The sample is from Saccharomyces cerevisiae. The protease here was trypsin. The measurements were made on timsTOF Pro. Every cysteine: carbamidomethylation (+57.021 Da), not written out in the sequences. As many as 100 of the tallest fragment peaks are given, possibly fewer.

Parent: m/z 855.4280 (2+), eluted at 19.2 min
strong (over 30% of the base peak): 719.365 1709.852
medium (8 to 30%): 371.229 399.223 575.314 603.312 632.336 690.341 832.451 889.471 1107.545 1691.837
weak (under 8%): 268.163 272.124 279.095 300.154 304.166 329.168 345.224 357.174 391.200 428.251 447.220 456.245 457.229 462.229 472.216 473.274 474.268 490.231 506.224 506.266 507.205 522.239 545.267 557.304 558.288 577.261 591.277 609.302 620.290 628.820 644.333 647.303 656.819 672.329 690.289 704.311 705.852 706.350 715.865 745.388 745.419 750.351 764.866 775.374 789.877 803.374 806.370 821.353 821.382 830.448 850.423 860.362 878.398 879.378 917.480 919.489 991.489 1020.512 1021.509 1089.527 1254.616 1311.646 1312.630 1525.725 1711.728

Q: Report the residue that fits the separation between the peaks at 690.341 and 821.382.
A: The gap equals 131.041 and corresponds to methionine (M), which has a residue mass of 131.040.

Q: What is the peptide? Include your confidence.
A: LADVGFSMGISGTEVAR (very high, 99%)

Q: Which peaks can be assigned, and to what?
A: 272.12 [internal-DVG], 300.15 [b_3], 304.17 [internal-VGF], 345.22 [y_3], 371.23 [a_4], 391.20 [internal-VGFS], 399.22 [b_4], 428.25 [a_5], 456.25 [b_5], 474.27 [y_4], 545.27 [y_11-H2O²⁺], 557.30 [y_5-H2O], 558.29 [y_5-NH3], 575.31 [y_5], 603.31 [b_6], 632.34 [y_6], 672.33 [b_7-H2O], 690.34 [b_7], 705.85 [y_14²⁺], 719.37 [y_7], 789.88 [y_16-H2O²⁺], 803.37 [b_8-H2O], 821.38 [b_8], 832.45 [y_8], 878.40 [b_9], 889.47 [y_9], 991.49 [b_10], 1020.51 [y_10], 1089.53 [y_11-H2O], 1107.55 [y_11], 1254.62 [y_12], 1311.65 [y_13], 1525.73 [y_15], 1709.85 [parent]

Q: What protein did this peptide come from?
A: Calcium-transporting ATPase 2 (PMC1, P38929), residues 851 to 867.

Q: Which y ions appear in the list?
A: y3, y4, y5, y6, y7, y8, y9, y10, y11, y12, y13, y14 and y15.

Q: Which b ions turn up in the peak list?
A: b3, b4, b5, b6, b7, b8, b9 and b10.

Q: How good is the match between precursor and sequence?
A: The theoretical value, m/z 855.4300, yields a relative error of -2.3 ppm.